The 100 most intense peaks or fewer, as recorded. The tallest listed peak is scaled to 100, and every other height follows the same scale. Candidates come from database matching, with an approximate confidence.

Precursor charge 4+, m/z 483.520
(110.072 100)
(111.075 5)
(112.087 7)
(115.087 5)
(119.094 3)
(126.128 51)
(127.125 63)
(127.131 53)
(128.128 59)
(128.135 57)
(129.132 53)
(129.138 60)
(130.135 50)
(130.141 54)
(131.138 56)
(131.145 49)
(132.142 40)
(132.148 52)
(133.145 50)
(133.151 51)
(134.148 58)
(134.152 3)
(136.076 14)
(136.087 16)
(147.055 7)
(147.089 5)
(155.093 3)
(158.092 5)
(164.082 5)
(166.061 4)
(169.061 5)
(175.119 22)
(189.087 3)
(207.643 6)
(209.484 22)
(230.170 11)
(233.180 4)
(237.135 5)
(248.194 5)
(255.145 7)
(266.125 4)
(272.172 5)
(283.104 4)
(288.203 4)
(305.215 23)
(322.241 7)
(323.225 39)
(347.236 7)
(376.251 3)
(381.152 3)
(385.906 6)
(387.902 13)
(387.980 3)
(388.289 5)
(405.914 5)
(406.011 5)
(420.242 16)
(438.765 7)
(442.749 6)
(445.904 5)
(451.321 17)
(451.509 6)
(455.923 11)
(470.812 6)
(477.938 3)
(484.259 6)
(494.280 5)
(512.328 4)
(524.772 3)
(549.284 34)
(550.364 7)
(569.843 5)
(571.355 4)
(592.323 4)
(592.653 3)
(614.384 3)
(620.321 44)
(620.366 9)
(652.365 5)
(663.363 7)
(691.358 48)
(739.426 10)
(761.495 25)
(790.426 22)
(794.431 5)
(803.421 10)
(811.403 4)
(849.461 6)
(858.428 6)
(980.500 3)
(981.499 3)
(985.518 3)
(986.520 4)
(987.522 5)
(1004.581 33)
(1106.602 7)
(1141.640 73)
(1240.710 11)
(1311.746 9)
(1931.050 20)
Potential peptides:
- (+304.21)-DEAAVHQDGK(+304.21)PR - very strong, 99%
Backbone bonds with an ion: 10 of 11; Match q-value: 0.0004; Protein match: Forkhead box protein J2 isoform X1 (FOXJ2, A0A9F2WFB2); Species: Python bivittatus; Neutral mass: 1930.051 Da
Identified fragments: H immonium (110.07); H immonium iso1 (111.08); R-NH3 immonium (112.09); reporter ion (126.13); reporter ion (127.13); reporter ion (127.13); reporter ion (128.13); reporter ion (128.14); reporter ion (129.13); reporter ion (129.14); reporter ion (130.14); reporter ion (130.14); reporter ion (131.14); reporter ion (131.15); reporter ion (132.14); reporter ion (132.15); reporter ion (133.15); reporter ion (133.15); reporter ion (134.15); reporter ion (134.15); y1-NH3+ (158.09); y1+ (175.12); int VH (237.14); y2-NH3+ (255.15); int HQ (266.13); y2+ (272.17); cleaved tag (305.22); int HQD (381.15); b1+ (420.24); y5++ (438.77); y6-NH3++ (494.28); b2+ (549.28); a3+ (592.32); b3+ (620.32); a4+ (663.36); b4+ (691.36); y4+ (761.50); b5+ (790.43); y6+ (1004.58); y7+ (1141.64); y8+ (1240.71); y9+ (1311.75); precursor+ (1931.05)

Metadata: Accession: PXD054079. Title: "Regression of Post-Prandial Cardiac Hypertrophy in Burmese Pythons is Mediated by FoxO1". The specimen is from Python bivittatus. The sample: material: heart ventricle tissue; mixed: pooled feeding timepoints (TMT multiplex). Enzyme: trypsin. Run on Q Exactive HF-X. Fragment m/z values are singly charged equivalents where a charge could be assigned, and as recorded otherwise.